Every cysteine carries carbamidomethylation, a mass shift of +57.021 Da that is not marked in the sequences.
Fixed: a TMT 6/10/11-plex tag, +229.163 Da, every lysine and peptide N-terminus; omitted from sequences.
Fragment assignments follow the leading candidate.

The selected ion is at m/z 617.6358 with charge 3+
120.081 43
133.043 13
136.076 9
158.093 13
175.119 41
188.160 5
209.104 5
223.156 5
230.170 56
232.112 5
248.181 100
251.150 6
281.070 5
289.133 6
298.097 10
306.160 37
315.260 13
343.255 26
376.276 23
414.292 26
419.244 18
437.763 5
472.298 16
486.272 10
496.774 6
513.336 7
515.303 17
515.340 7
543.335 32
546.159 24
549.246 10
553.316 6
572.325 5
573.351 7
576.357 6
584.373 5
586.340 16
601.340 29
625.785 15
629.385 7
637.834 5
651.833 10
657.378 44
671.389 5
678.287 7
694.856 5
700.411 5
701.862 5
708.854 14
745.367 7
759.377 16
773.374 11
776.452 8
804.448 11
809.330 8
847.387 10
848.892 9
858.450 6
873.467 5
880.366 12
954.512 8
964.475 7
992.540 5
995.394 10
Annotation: 175.119 -> y1 +R, 306.160 -> y2 +M, 549.246 -> y4 +NE, 678.287 -> y5 +E, 809.330 -> y6 +M, 880.366 -> y7 +A, 995.394 -> y8 +D, 625.785 -> y10 2+ +VR, 343.255 -> b1 +I, 472.298 -> b2 +E, 601.340 -> b3 +E, 700.411 -> b4 +V, 486.272 -> b6 2+ +RD, 651.833 -> b9 2+ +AME, 708.854 -> b10 2+ +N, 773.374 -> b11 2+ +E, 158.093 -> y1-NH3, 289.133 -> y2-NH3, 954.512 -> b6-NH3, 315.260 -> a1, 230.170 -> intact tag
Leading candidate: IEEVRDAMENEMR (prob. 0.99)
Modified residues: only the fixed ones; Chemical formula: C72[13C]4H128N21[15N]O27S2; Precursor neutral mass: 1849.886 Da; Stretches of unproven order: none

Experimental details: The sample derives from Homo sapiens. Conditions of this sample: material: lung tissue; clinical group: never-smoker lung adenocarcinoma without EGFR or ALK alteration; extract: tryptic peptides, high-pH reversed-phase fraction, global proteome; fraction: 19. Digested with trypsin. Peptides were fragmented with HCD and the spectra were recorded on Q Exactive.